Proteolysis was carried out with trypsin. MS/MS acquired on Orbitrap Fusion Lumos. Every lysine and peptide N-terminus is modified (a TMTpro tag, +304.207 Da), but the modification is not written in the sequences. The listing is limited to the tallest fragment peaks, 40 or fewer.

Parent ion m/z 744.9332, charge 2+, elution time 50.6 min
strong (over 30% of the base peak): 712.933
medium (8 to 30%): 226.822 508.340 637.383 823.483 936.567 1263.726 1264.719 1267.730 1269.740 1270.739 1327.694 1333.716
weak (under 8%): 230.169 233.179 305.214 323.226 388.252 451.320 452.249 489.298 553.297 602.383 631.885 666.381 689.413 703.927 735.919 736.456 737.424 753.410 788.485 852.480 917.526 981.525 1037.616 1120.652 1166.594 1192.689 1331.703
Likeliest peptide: M(+15.99)TISVEGK
P(correct): 0.99
Alternatives: none
Modified residues: oxidation on M1
Chemical formula: C52[13C]14H115N11[15N]4O20S
Calculated mass: 1487.8515 Da
Precursor mass error: +0.3 ppm
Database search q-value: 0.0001
Order taken from the database: none
Fragment matches:
305.214 whole tag
451.320 y1
452.249 b1
489.298 b2-CH4SO
508.340 y2
553.297 b2
602.383 b3-CH4SO
637.383 y3
666.381 b3
689.413 b4-CH4SO
712.933 precursor-CH4SO 2+
736.456 y4
753.410 b4
788.485 b5-CH4SO
823.483 y5
852.480 b5
917.526 b6-CH4SO
936.567 y6
981.525 b6
1037.616 y7